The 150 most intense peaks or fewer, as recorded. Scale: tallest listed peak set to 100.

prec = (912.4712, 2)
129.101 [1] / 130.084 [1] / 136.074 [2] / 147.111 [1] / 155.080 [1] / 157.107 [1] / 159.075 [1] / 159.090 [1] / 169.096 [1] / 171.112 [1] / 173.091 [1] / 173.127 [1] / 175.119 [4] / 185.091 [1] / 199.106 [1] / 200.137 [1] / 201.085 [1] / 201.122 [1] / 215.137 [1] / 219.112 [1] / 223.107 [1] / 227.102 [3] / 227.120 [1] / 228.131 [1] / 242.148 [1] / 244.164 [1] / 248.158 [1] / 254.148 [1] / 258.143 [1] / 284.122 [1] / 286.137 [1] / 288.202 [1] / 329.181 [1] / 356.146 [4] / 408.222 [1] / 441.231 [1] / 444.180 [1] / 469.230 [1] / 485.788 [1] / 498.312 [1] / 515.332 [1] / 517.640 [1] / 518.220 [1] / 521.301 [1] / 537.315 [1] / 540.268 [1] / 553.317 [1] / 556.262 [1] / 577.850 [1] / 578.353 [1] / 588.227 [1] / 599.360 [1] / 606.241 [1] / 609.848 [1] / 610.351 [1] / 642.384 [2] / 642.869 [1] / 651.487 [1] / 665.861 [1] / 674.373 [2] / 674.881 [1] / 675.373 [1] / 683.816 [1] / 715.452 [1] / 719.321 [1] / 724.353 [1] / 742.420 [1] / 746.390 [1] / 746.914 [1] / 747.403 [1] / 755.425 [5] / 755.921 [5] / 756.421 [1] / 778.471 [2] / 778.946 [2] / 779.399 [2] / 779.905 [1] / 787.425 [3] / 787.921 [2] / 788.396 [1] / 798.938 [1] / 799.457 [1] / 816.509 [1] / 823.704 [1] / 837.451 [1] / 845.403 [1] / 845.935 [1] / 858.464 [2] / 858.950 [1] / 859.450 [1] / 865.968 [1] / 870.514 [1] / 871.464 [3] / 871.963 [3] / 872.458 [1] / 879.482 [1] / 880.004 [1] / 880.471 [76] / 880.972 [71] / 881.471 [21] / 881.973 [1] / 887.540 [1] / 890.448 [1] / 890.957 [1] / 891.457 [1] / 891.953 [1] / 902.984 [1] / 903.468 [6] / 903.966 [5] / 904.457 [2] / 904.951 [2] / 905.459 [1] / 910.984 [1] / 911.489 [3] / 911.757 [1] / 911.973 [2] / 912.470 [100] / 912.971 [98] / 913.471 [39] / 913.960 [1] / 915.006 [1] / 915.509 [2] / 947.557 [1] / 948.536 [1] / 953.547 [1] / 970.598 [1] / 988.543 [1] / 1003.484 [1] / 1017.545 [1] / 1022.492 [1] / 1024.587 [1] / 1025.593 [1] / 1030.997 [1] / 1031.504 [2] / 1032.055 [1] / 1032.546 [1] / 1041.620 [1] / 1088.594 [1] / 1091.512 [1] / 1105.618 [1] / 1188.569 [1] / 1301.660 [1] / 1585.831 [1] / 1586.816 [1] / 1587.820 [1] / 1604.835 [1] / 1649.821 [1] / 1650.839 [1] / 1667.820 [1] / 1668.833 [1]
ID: YSPEEIAM(ox)ATVTALRR [fairly high, 90%]
Modifications: oxidation on M8; Chemical formula: C78H130N22O26S; Theoretical neutral mass: 1822.9247 Da; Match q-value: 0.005; Order taken from the database: Y1-S2, P3-E4, A7-M8, V11-R15
Peak assignments:
175.119: y(1)
715.452: y(6)
816.509: y(7)
887.540: y(8)
1105.618: y(10)
553.317: y(10)^2+
609.848: y(11)^2+
674.373: y(12)^2+
787.425: y(14)^2+
606.241: b(5)
719.321: b(6)
1649.821: b(15)
157.107: y(1)-H2O
498.312: y(4)-NH3
599.360: y(5)-NH3
870.514: y(8)-NH3
1017.545: y(9)-NH3
1041.620: y(10)-CH4SO
1088.594: y(10)-NH3
577.850: y(11)-CH4SO^2+
665.861: y(12)-NH3^2+
755.425: y(14)-CH4SO^2+
588.227: b(5)-H2O
223.107: a(2)
880.471: precursor-CH4SO^2+
903.468: precursor-H2O^2+
912.470: precursor^2+
136.074: imm(Y)
578.353: y(11)-CH4SO^2+ isotope
610.351: y(11)^2+ isotope
755.921: y(14)-CH4SO^2+ isotope
756.421: y(14)-CH4SO^2+ 2nd isotope
787.921: y(14)^2+ isotope
880.972: precursor-CH4SO^2+ isotope
881.471: precursor-CH4SO^2+ 2nd isotope
881.973: precursor-CH4SO^2+ 3rd isotope
903.966: precursor-H2O^2+ isotope
912.971: precursor^2+ isotope
913.471: precursor^2+ 2nd isotope

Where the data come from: This sample is of Mus musculus origin. Frozen retinas ground in liquid nitrogen, lysed in SDC buffer, reduced with TCEP, alkylated with chloroacetamide, digested with Lys-C and trypsin, desalted on C18; label-free DDA LC-MS/MS on Q Exactive, MaxQuant/MaxLFQ quantification. Protease for the digest: trypsin. Acquired on Q Exactive with HCD.